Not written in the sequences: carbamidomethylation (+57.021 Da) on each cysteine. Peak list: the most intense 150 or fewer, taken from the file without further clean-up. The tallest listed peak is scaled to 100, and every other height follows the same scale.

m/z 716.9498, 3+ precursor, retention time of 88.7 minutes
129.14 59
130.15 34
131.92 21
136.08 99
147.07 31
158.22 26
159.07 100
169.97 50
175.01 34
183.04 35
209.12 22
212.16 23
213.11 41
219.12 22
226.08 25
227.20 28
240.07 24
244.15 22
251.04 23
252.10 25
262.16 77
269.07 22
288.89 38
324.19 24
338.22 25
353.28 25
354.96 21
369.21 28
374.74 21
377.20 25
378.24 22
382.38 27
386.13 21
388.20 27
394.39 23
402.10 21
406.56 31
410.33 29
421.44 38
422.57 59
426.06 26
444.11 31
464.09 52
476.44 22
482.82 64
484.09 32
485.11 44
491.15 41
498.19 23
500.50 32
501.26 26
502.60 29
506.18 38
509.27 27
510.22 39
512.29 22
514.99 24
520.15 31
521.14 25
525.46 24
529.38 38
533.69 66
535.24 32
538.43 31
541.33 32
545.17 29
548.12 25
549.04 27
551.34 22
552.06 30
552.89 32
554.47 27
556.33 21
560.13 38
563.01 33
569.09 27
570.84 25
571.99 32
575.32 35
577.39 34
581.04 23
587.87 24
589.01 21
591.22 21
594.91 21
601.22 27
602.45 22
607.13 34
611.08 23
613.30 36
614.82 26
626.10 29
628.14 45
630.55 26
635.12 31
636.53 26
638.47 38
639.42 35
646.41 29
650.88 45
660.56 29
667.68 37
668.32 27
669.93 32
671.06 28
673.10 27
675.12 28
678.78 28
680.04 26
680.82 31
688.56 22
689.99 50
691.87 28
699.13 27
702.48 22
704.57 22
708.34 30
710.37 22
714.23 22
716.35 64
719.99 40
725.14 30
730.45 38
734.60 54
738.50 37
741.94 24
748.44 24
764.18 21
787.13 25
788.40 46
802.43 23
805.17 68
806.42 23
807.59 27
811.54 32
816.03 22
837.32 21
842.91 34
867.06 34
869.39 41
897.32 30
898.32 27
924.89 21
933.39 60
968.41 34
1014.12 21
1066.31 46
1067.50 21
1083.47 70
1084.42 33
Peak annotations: 175.01 (y1 +R), 262.16 (y2 +S), 377.20 (y3 +D), 506.18 (y4 +E), 788.40 (y6 +S[+79.9663]D), 1066.31 (y8 +YD), 533.69 (y8(2+)), 591.22 (y9(2+) +D), 529.38 (b4), 968.41 (b8), 1083.47 (b9 +D), 240.07 (b2-18), 136.08 (immonium Y), 159.07 (immonium W), 1067.50 (y8 isotope), 1084.42 (b9 isotope)
Call: WADRPNLDDYDS[+79.9663]DEDSR
Confidence in the match: 0.90
Competing matches: WADRPNLDDY[+79.9663]DSDEDSR, probability 0.05
These differ only in where the modification sits.
PTMs: phosphorylation on S12 | Monoisotopic mass: 2147.8069 Da | Precursor mass error: +9.6 ppm | Explained intensity: 16% | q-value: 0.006 | Source protein: Bromodomain-containing factor 1 (BDF1, P35817) | Residues: 418-434 | Organism: Saccharomyces cerevisiae | Measured neutral mass: 2147.828 Da

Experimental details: Biological source: Saccharomyces cerevisiae. The proteins were cleaved with trypsin. Data were collected on Orbitrap Fusion Lumos. Fragment m/z values are accurate only to about 0.5.